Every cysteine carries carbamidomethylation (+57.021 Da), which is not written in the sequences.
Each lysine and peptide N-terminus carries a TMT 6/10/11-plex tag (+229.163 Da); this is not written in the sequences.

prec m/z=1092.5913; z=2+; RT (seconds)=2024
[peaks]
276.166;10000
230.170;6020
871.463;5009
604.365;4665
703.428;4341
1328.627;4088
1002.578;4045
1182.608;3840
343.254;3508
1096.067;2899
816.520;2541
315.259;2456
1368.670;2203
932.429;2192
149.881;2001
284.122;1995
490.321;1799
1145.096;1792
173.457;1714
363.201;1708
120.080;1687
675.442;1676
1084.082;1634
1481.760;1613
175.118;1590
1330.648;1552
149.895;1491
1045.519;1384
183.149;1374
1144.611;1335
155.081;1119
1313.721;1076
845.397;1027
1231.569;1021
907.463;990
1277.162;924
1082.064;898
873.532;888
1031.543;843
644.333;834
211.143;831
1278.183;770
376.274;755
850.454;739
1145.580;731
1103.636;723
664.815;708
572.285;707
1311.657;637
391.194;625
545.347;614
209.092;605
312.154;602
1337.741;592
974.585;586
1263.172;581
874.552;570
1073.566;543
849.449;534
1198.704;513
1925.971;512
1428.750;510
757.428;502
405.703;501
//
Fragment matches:
  175.118 y1 +R
  276.166 y2 +T
  391.194 y3 +D
  644.333 y6 +GPV
  757.428 y7 +L
  871.463 y8 +N
  1182.608 y11 +PVD
  1311.657 y12 +E
  1368.670 y13 +G
  1481.760 y14 +L
  343.254 b1 +I
  490.321 b2 +F
  604.365 b3 +N
  703.428 b4 +V
  816.520 b5 +L
  873.532 b6 +G
  1002.578 b7 +E
  1198.704 b9 +PV
  1313.721 b10 +D
  315.259 a1
  974.585 a7
  1084.082 precursor-NH3²⁺
  155.081 int GP
  284.122 int GEP
  312.154 int PVD
  120.080 immonium F
  230.170 whole tag
Likeliest peptide: IFNVLGEPVDNLGPVDTR (99%)
Modifications: only the fixed ones | Calculated mass: 2183.1789 Da | Matched intensity: 61% | Protein: ATP synthase subunit beta, chloroplastic (atpB, P19366) | Location: 110-127 | Measured neutral mass: 2183.168 Da

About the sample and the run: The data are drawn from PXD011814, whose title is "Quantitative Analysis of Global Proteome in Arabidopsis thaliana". Taxon: Arabidopsis thaliana. Recorded for this sample: material: seedling. Protein cleavage by trypsin. For these measurements the instrument was Q Exactive and fragmentation was done by HCD.